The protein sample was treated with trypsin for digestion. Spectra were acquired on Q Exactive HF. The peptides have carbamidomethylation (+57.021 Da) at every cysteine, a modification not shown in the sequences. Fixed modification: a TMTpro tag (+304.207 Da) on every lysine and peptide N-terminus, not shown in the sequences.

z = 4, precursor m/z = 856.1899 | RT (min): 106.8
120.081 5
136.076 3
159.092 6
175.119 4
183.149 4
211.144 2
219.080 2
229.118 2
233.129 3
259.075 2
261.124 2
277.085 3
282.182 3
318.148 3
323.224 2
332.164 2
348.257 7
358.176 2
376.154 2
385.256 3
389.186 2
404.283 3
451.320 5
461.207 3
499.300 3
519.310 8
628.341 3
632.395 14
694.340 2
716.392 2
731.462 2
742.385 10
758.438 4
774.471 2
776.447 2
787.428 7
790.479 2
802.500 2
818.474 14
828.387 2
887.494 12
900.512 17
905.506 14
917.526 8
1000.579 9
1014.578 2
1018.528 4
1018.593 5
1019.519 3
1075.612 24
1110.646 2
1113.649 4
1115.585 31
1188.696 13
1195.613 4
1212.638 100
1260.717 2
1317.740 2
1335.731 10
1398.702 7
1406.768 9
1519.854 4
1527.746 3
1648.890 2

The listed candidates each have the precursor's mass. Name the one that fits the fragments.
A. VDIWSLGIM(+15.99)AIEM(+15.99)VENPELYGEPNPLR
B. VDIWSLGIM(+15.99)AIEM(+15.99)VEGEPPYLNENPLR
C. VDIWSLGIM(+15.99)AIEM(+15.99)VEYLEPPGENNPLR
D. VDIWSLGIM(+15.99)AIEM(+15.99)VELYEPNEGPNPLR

B fits best.

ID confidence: 99%
Annotated peaks:
Y immonium	136.076
W immonium	159.092
y1	175.119
internal PL-CO	183.149
internal PL	211.144
internal M(+15.99)A	219.080
internal DI	229.118
internal PY-CO	233.129
internal EM(+15.99)-H2O	259.075
internal PY	261.124
internal EM(+15.99)	277.085
internal GIM(+15.99)	318.148
internal IM(+15.99)A	332.164
internal PPY	358.176
internal EM(+15.99)V	376.154
y3	385.256
internal GIM(+15.99)A	389.186
b1	404.283
internal M(+15.99)AIE	461.207
y4	499.300
b2	519.310
y5	628.341
b3	632.395
y6	742.385
a4	790.479
b4	818.474
b5-H2O	887.494
b5	905.506
b6-H2O	1000.579
y8	1018.528
b6	1018.593
b7	1075.612
y9	1115.585
b8	1188.696
y10-NH3	1195.613
y10	1212.638
b9	1335.731
y12	1398.702
b10	1406.768
b11	1519.854
y13	1527.746
b12	1648.890